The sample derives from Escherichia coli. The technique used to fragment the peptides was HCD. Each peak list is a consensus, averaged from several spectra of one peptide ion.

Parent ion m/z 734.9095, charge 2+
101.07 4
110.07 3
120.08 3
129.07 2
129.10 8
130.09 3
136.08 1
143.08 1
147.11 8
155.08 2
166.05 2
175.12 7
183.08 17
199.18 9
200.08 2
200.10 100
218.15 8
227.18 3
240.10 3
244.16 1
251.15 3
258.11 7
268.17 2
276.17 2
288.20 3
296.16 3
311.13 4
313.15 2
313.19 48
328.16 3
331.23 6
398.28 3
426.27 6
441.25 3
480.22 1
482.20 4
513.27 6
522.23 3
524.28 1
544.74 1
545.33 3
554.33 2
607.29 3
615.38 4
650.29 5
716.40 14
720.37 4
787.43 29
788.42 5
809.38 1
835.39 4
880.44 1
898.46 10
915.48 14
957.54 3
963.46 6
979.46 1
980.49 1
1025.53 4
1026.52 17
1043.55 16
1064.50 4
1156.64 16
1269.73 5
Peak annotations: 147.11 -> y1+ +K; 218.15 -> y2+ +A; 331.23 -> y3+ +L; 545.33 -> y5+ +S[+27.9949]V; 716.40 -> y7+ +GN; 787.43 -> y8+ +A; 915.48 -> y9+ +Q; 1043.55 -> y10+ +Q; 1156.64 -> y11+ +I; 1269.73 -> y12+ +I; 200.10 -> b2+ +AQ; 313.19 -> b3+ +I; 426.27 -> b4+ +I; 554.33 -> b5+ +Q; 129.10 -> y1-H2O+; 130.09 -> y1-NH3+; 898.46 -> y9-NH3+; 1025.53 -> y10-H2O+; 1026.52 -> y10-NH3+; 513.27 -> y10-H2O++; 183.08 -> b2-NH3+; 296.16 -> b3-NH3+; 398.28 -> a4+; 129.07 -> AG internal; 199.18 -> II-CO internal; 227.18 -> II internal; 328.16 -> QQA internal; 441.25 -> IQQA internal; 101.07 -> Q immonium; 788.42 -> y8+ isotope
Ranking:
#1 AQIIQQAGNS[+27.9949]VLAK [confident]
Formula: C63H109N19O21; Cleavages seen: 10 of 13; Organism: Escherichia coli